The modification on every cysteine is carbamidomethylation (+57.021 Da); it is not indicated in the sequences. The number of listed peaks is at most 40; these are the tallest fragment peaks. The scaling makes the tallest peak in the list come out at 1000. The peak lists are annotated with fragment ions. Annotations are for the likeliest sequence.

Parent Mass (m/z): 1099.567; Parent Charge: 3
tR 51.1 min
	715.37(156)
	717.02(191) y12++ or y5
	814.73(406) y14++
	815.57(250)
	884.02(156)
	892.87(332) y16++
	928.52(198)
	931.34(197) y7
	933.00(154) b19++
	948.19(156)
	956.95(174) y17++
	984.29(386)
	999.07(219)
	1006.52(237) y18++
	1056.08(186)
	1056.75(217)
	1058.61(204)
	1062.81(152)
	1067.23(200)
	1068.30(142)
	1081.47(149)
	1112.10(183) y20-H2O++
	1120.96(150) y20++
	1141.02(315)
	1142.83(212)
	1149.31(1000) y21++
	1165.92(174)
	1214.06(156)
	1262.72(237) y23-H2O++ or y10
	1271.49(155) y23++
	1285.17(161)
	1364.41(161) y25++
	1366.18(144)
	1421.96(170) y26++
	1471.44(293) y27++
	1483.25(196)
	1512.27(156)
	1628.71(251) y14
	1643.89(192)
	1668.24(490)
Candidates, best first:
1. GLAIVDADMIGQTVQGVPVVATDDTLHEYLR (0.90)
Mods: none; Formula: C144H234N38O48S; Calculated monoisotopic mass: 3295.6758 Da; Protein: Exopolysaccharide biosynthesis polyprenyl glycosylphosphotransferase (C8U37_10234, A0A2T5IQ32); Residues: 174-204; Protein's organism: Trichococcus patagoniensis; Neutral mass: 3295.679 Da; Residues the ladder does not order: G1-I4, A7-D8, M9-I10, Q12-T13, G16-V17, P18-V19, V20-D24, T25-R31

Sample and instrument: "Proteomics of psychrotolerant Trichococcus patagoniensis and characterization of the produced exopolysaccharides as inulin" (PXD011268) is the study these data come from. Biological source: Trichococcus patagoniensis. Experimental condition: strain: DSM 18806T; material: cells; treatment: growth at 30 °C; extract: French press lysate, in-gel tryptic digest; fraction: gel slice c. Proteins were proteolysed with trypsin. Peptides were fragmented with CID and the spectra were recorded on LTQ Orbitrap. Fragment tolerance: 0.5 m/z.